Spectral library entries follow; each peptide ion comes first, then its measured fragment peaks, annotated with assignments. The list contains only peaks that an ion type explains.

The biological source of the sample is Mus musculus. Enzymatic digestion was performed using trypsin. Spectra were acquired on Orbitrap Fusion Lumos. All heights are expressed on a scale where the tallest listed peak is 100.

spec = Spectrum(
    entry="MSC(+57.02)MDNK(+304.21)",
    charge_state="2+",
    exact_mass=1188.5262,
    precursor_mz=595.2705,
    peaks=[(191.085, 17, "a2"), (201.069, 16, "b2-H2O"), (219.079, 12, "b2"), (220.075, 11, "int SC(+57.02)-CO"), (230.059, 8, "int SC(+57.02)-H2O"), (247.074, 6, "int MD"), (248.070, 43, "int SC(+57.02)"), (264.083, 32, "int C(+57.02)M-CO"), (292.078, 16, "int C(+57.02)M"), (305.214, 60, "tag ion"), (361.099, 90, "b3-H2O"), (361.115, 4, "int MDN"), (379.110, 23, "b3"), (407.105, 23, "int C(+57.02)MD"), (451.319, 88, "y1"), (494.137, 5, "int SC(+57.02)MD"), (548.336, 16, "y2-NH3"), (565.362, 86, "y2"), (662.378, 9, "y3-H2O"), (663.362, 24, "y3-NH3"), (680.389, 100, "y3"), (793.418, 4, "y4-H2O"), (794.402, 9, "y4-NH3"), (811.429, 41, "y4"), (971.460, 4, "y5")]
)
Estimated probability: 0.99

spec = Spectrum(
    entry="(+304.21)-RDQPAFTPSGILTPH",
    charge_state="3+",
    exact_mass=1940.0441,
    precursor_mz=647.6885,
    peaks=[(110.071, 15, "immonium H"), (120.081, 6, "immonium F"), (156.077, 42, "y1"), (224.103, 4, "int PSG-H2O"), (235.119, 40, "y2-H2O"), (242.113, 6, "int PSG"), (253.129, 42, "y2"), (305.214, 9, "tag ion"), (355.197, 4, "int PSGI"), (576.341, 4, "b2"), (687.373, 4, "b3-NH3"), (844.494, 5, "a5"), (872.490, 6, "b5"), (991.563, 4, "a6"), (1019.559, 11, "b6"), (1092.611, 17, "a7"), (1102.592, 13, "b7-H2O"), (1120.606, 33, "b7"), (1286.678, 4, "b9-H2O"), (1304.690, 15, "b9"), (1333.715, 11, "a10"), (1343.702, 19, "b10-H2O"), (1361.712, 100, "b10"), (1446.800, 26, "a11"), (1474.796, 33, "b11"), (1587.879, 6, "b12"), (1670.909, 3, "b13-H2O")]
)
Estimated probability: 0.99

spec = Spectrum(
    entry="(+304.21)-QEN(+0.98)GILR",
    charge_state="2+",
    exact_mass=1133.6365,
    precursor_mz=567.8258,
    peaks=[(112.087, 3, "immonium R-NH3"), (143.118, 2, "int GI-CO"), (157.108, 2, "y1-H2O"), (158.092, 10, "y1-NH3"), (171.113, 2, "int GI"), (175.119, 44, "y1"), (271.176, 17, "y2-NH3"), (284.197, 2, "int GIL"), (286.139, 2, "int N(+0.98)GI"), (288.203, 4, "y2"), (305.214, 6, "tag ion"), (405.279, 3, "a1"), (433.272, 8, "b1"), (441.282, 5, "y4-NH3"), (458.308, 100, "y4"), (556.308, 6, "y5-NH3"), (562.315, 8, "b2"), (573.335, 20, "y5"), (677.341, 10, "b3"), (684.368, 2, "y6-H2O"), (702.379, 4, "y6"), (706.367, 2, "a4"), (734.362, 15, "b4"), (819.451, 3, "a5"), (847.446, 5, "b5")]
)
Estimated probability: 0.90
Could also be: (+304.21)-QEN(+0.98)GLLR, probability 0.10

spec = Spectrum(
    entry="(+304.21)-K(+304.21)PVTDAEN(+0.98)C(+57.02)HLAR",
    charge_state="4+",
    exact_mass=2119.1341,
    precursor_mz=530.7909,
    peaks=[(110.071, 47, "immonium H"), (158.092, 11, "y1-NH3"), (175.118, 84, "y1"), (246.155, 17, "y2"), (248.652, 20, "y4++"), (305.214, 50, "tag ion"), (328.668, 14, "y5++"), (359.239, 31, "y3"), (467.321, 16, "b3++"), (479.271, 9, "y4-NH3"), (496.298, 26, "y4"), (610.877, 12, "b6++"), (656.329, 59, "y5"), (737.515, 100, "b1"), (771.355, 46, "y6"), (971.433, 14, "y8"), (1034.685, 10, "b4"), (1149.711, 79, "b5"), (1187.511, 14, "y10"), (1383.628, 8, "y12")]
)
Estimated probability: 0.99

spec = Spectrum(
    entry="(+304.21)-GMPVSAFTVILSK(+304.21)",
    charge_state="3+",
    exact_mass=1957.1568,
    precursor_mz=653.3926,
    peaks=[(120.081, 38, "immonium F"), (173.128, 3, "int TV-CO"), (201.123, 5, "int TV"), (231.112, 22, "int FT-H2O"), (249.123, 5, "int FT"), (266.150, 13, "int PVS-H2O"), (284.160, 3, "int PVS"), (302.150, 21, "int AFT-H2O"), (305.214, 13, "tag ion"), (320.160, 3, "int AFT"), (362.236, 9, "b1"), (451.320, 77, "y1"), (465.281, 4, "a2"), (493.276, 76, "b2"), (520.341, 3, "y2-H2O"), (538.352, 100, "y2"), (590.328, 20, "b3"), (633.426, 4, "y3-H2O"), (651.436, 63, "y3"), (661.402, 14, "a4"), (689.397, 81, "b4"), (758.418, 91, "b5-H2O"), (764.519, 35, "y4"), (776.429, 71, "b5"), (819.470, 5, "a6"), (829.455, 72, "b6-H2O"), (847.465, 84, "b6"), (863.587, 6, "y5"), (964.635, 3, "y6"), (994.534, 19, "b7"), (1077.571, 77, "b8-H2O"), (1095.582, 31, "b8"), (1176.639, 13, "b9-H2O"), (1194.648, 3, "b9")]
)
Estimated probability: 0.99

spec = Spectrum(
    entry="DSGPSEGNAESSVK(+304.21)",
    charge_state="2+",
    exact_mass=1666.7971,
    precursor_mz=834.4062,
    peaks=[(155.081, 9, "int GP"), (157.097, 11, "int PS-CO"), (167.081, 13, "int PS-H2O"), (172.071, 2, "int GN"), (185.055, 6, "b2-H2O"), (185.092, 9, "int PS"), (199.071, 4, "int SE-H2O"), (217.081, 5, "int SE"), (224.103, 11, "int SGP-H2O"), (242.077, 8, "b3-H2O"), (242.113, 8, "int SGP"), (243.108, 3, "int GNA"), (296.124, 11, "int PSE-H2O"), (305.214, 13, "tag ion"), (314.134, 8, "int PSE"), (357.140, 7, "b4"), (371.156, 7, "int GPSE"), (426.161, 4, "b5-H2O"), (451.319, 100, "y1"), (550.388, 33, "y2"), (555.203, 5, "b6-H2O"), (637.420, 34, "y3"), (706.442, 3, "y4-H2O"), (724.451, 64, "y4"), (853.493, 35, "y5"), (924.530, 30, "y6"), (1038.573, 7, "y7"), (1078.570, 5, "y8-NH3"), (1095.594, 23, "y8")]
)
Estimated probability: 0.99